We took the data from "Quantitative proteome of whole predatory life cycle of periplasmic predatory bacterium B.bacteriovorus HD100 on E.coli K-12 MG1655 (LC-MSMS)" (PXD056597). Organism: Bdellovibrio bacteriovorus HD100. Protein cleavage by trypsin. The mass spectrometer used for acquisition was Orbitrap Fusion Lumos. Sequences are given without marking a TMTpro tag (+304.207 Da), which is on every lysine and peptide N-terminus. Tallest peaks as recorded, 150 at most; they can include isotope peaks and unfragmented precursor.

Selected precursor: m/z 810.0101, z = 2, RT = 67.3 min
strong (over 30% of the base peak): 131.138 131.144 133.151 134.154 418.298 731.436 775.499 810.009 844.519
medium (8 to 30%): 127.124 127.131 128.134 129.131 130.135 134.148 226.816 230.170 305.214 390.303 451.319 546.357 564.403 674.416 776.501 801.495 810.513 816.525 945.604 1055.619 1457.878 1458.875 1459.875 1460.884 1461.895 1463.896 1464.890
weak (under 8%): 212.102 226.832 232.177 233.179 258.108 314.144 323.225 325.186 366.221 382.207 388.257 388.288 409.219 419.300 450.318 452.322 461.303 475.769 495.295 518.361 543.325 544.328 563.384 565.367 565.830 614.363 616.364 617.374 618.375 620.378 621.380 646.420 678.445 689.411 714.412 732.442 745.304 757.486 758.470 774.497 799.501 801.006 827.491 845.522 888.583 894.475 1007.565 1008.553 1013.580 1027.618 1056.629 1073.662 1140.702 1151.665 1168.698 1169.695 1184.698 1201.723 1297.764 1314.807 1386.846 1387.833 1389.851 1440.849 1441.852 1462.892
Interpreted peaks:
m/z 451.32: y1 +K
m/z 564.40: y2 +I
m/z 678.45: y3 +N
m/z 775.50: y4 +P
m/z 388.26: y4++
m/z 888.58: y5 +L
m/z 945.60: y6 +G
m/z 1073.66: y7 +Q
m/z 1201.72: y8 +Q
m/z 418.30: b1 +L
m/z 546.36: b2 +Q
m/z 674.42: b3 +Q
m/z 731.44: b4 +G
m/z 844.52: b5 +L
m/z 1055.62: b7 +PN
m/z 1168.70: b8 +I
m/z 757.49: y4-H2O
m/z 758.47: y4-NH3
m/z 1184.70: y8-NH3
m/z 714.41: b4-NH3
m/z 827.49: b5-NH3
m/z 1151.67: b8-NH3
m/z 390.30: a1
m/z 518.36: a2
m/z 646.42: a3
m/z 816.53: a5
m/z 1027.62: a7
m/z 1140.70: a8
m/z 801.01: precursor-H2O++
m/z 801.50: precursor-NH3++
m/z 810.01: precursor++
m/z 212.10: internal-PN
m/z 314.14: internal-QQG
m/z 325.19: internal-LPN
m/z 382.21: internal-GLPN
m/z 305.21: whole tag
m/z 127.12: reporter ion
m/z 127.13: reporter ion
m/z 128.13: reporter ion
m/z 129.13: reporter ion
m/z 130.14: reporter ion
m/z 131.14: reporter ion
m/z 131.14: reporter ion
m/z 133.15: reporter ion
m/z 134.15: reporter ion
m/z 134.15: reporter ion
m/z 419.30: b1 isotope
m/z 452.32: y1 isotope
m/z 732.44: b4 isotope
m/z 776.50: y4 isotope
m/z 810.51: precursor++ isotope
m/z 845.52: b5 isotope
m/z 1056.63: b7 isotope
m/z 1169.70: b8 isotope
What it could be:
1. LQQGLPNIK, 99%
Modifications: only the fixed ones
Theoretical neutral mass: 1618.0063 Da
Cleavages seen: 8 of 8
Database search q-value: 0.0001
Source protein: PLD phosphodiesterase domain-containing protein (Bd1257, Q6MNJ6)
Position in protein: 402-410
Measured neutral mass: 1618.006 Da
Residues the ladder does not order: none